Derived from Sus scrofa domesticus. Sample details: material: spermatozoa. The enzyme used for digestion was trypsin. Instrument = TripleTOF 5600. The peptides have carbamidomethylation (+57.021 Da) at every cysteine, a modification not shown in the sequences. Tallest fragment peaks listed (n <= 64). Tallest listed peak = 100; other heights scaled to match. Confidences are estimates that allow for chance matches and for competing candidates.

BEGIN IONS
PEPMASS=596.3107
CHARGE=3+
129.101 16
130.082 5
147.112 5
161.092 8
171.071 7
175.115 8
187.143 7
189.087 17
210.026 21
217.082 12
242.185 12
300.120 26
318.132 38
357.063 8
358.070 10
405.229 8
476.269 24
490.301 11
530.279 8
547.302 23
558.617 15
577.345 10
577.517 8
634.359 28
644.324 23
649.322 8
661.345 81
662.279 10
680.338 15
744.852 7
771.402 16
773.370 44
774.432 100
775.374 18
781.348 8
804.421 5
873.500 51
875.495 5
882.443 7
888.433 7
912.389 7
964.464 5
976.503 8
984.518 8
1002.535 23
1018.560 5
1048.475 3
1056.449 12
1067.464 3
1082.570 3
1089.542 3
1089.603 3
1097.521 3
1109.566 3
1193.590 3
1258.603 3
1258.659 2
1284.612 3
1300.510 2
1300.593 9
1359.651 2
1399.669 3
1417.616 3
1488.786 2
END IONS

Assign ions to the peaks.
773.370,y(14)++
634.359,y(6)+
775.374,b(7)+
771.402,y(7)+
129.101,y(1)-H2O+
680.338,y(12)++
242.185,b(2)+
490.301,y(4)+
577.345,y(5)+
649.322,b(12)++
744.852,y(13)++
882.443,y(8)-NH3+
888.433,b(8)+
147.112,y(1)+
1109.566,y(10)-H2O+
1258.603,y(11)+
1359.651,y(12)+

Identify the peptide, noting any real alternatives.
{"LKGETMDLQHGSPFVK": 0.99}

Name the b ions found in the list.
b2, b7, b8 and b12.

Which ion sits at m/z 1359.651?
The identity of the m/z 1359.651 peak is y(12)+: the last 12 residues (TMDLQHGSPFVK), charge 1+.

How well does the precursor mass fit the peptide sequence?
Taking 596.3101 as the calculated m/z, the error equals +1.1 ppm.

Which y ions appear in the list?
y1, y4, y5, y6, y7, y11, y12, y13 and y14.